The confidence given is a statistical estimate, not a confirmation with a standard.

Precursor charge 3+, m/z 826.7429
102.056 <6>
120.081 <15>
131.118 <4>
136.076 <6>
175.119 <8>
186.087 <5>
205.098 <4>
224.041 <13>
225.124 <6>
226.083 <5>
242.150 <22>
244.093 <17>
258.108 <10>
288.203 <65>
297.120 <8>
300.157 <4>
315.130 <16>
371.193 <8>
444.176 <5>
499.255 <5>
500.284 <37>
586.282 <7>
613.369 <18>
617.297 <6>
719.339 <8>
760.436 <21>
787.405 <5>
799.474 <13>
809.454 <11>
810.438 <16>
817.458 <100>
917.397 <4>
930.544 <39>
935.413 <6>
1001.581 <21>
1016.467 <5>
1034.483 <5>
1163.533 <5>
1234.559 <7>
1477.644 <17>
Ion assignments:
y(1)	175.12
y(2)	288.20
y(4)	500.28
y(5)	613.37
y(6)	760.44
y(7)	817.46
y(8)	930.54
y(9)	1001.58
b(2)	242.15
b(3)	371.19
b(4)	499.26
b(6)	719.34
b(8)	935.41
b(9)	1034.48
b(10)	1163.53
b(11)	1234.56
b(13)	1477.64
b(2)-17	225.12
b(8)-18	917.40
b(9)-18	1016.47
internal QG	186.09
internal GF	205.10
internal NE-18	226.08
internal NE	244.09
internal QE	258.11
internal EQG-18	297.12
internal VEA	300.16
internal EQG	315.13
internal EANE	444.18
imm(E)	102.06
imm(F)	120.08
imm(Y)	136.08
Candidate sequences:
* LQEQGYDTVEANEALGFLPDLR [99%]
Molecular formula: C109H168N28O38; Monoisotopic mass: 2477.2074 Da; Bond coverage: 16 of 21; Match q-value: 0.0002; Source protein: Riboflavin biosynthesis protein RibBA (ribBA, P17620); Location: 309-330; Measured neutral mass: 2477.207 Da

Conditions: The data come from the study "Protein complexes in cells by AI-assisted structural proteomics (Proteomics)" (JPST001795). The sample analysed here came from Bacillus subtilis subsp. subtilis str. 168. Digest: trypsin. Acquisition instrument: Q Exactive.